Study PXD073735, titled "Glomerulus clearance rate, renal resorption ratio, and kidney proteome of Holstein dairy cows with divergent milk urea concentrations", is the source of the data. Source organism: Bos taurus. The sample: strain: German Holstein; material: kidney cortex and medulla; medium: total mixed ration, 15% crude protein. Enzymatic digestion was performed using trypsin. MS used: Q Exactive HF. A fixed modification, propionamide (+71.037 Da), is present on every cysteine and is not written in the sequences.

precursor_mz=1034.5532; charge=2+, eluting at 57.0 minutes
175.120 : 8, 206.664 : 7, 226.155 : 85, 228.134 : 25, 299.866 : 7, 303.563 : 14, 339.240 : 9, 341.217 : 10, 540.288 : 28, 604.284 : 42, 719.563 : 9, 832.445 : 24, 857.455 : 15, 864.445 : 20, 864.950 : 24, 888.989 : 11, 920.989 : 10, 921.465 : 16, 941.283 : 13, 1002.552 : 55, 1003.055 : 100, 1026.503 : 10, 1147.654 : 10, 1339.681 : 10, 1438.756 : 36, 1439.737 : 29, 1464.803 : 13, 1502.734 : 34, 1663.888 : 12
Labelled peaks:
175.120,y1
228.134,b2
339.240,internal-LPK
341.217,b3
540.288,y5-CH4SO
604.284,y5
832.445,y15-CH4SO++
857.455,y8-CH4SO
864.445,y15++
864.950,y15++ iso1
888.989,y16-CH4SO++
920.989,y16++
921.465,y8
1002.552,parent-CH4SO++
1003.055,parent-CH4SO++ iso1
1147.654,b10
1464.803,b13
1502.734,y13
1663.888,y15-CH4SO
Best match: LNLPKPQQIDFAVPANM[Oxidation]R (confidence 90%)
Theoretical neutral mass: 2067.0935 Da
Precursor mass error: -0.8 ppm
Matched intensity: 68%
Cleavages seen: 6 of 17
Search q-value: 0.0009
Species: Bos taurus
Stretches of unproven order: L1-N2, P4-K5, P6-D10, F11-V13, P14-M17